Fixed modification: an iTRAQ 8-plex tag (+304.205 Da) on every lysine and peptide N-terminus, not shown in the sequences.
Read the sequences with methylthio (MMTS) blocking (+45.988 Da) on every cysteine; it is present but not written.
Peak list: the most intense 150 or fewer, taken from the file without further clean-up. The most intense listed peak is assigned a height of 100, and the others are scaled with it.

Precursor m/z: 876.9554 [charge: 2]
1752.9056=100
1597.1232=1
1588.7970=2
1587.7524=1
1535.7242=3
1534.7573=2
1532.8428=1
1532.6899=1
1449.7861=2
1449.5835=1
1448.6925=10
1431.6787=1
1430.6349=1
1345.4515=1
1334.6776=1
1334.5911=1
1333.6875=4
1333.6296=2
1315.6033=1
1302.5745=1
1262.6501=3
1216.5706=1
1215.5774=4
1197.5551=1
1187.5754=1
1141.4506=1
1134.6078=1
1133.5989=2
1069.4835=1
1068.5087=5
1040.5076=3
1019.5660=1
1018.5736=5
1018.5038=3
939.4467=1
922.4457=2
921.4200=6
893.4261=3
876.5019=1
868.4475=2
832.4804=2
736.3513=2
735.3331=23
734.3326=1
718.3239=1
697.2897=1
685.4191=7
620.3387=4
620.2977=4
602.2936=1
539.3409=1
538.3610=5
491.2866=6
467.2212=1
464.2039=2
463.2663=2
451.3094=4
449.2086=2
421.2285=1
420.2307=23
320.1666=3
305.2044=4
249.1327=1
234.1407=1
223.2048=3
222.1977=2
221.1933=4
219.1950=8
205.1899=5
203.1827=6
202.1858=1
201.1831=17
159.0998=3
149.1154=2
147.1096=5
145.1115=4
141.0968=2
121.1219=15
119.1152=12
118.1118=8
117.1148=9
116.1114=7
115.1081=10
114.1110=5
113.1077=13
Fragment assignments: 451.31 = y1 +K, 538.36 = y2 +S, 685.42 = y3 +F, 832.48 = y4 +F, 1018.57 = y5 +W, 1133.60 = y6 +D, 1262.65 = y7 +E, 1333.69 = y8 +A, 491.29 = b2 +DA, 735.33 = b4 +ED, 921.42 = b5 +W, 1068.51 = b6 +F, 1215.58 = b7 +F, 1302.57 = b8 +S, 1197.56 = b7-H2O, 1040.51 = a6, 1187.58 = a7, 868.45 = precursor-NH3++, 1752.91 = precursor, 113.11 = tag reporter, 114.11 = tag reporter, 115.11 = tag reporter, 116.11 = tag reporter, 117.11 = tag reporter, 118.11 = tag reporter, 119.12 = tag reporter, 121.12 = tag reporter, 1134.61 = y6 13C, 1216.57 = b7 13C
Best hit: DAEDWFFSK
Assignment confidence: 99%
Competing matches: n/a
Modifications: only the fixed ones
Molecular formula: C68[13C]14H117N17[15N]2O23
Calculated monoisotopic mass: 1751.8980 Da
Mass error: -1.0 ppm
Cleavages seen: 8 of 8
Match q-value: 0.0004
Source protein: Keratin, type I cytoskeletal 17 (KRT17, Q04695)
Residues: 270-278
Protein's organism: Homo sapiens
Order not shown by the fragments: none

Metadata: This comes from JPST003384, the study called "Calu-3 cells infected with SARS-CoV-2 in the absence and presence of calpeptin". The origin of the sample is Homo sapiens. Experimental condition: strain: Calu-3; material: cells. The peptides result from digestion with trypsin. The experiment used TripleTOF 5600 as its mass spectrometer.